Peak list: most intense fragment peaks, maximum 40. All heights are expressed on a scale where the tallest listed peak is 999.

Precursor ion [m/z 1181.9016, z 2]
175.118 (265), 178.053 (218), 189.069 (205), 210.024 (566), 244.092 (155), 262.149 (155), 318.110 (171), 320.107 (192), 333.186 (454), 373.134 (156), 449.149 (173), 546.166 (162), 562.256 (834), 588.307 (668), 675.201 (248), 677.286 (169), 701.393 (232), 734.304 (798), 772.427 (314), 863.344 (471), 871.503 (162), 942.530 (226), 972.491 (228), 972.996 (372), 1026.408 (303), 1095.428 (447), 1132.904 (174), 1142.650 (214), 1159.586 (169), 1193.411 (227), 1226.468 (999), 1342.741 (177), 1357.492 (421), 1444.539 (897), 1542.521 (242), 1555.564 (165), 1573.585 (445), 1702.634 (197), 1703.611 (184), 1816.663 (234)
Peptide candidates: {"MGMENEESMMS[Phospho]YEGDGGDASR": "99%"}
Elemental formula: C87H136N25O42PS4; Source protein: Transcription initiation factor TFIID subunit 1 (Taf1, Q80UV9); Residues: 1792-1812
Peaks accounted for: y1 = 175.118 | y2 = 262.149 | y3 = 333.186 | y6 = 562.256 | y7 = 677.286 | y8 = 734.304 | y9 = 863.344 | y10 = 1026.408 | y11 = 1193.411 | y14 = 1542.521 | b2 = 189.069 | b3 = 320.107 | b4 = 449.149 | y11-H3PO4 = 1095.428 | y12-H3PO4 = 1226.468 | y14-H3PO4 = 1444.539 | y15-H3PO4 = 1573.585 | y16-H3PO4 = 1702.634 | y17-H3PO4 = 1816.663 | b5-NH3 = 546.166 | parent-H3PO4++ = 1132.904 | int. EN = 244.092 | int. GME = 318.110 | int. ENE = 373.134 | y16-H3PO4 M+1 = 1703.611

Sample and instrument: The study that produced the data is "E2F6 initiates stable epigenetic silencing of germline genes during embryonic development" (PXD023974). This one is from Mus musculus. Experimental condition: strain: E14TG2a embryonic stem cells; material: nuclear extract; genotype: control (no tagged E2F6); treatment: anti-HA immunoprecipitation. Acquisition was done on Q Exactive Plus.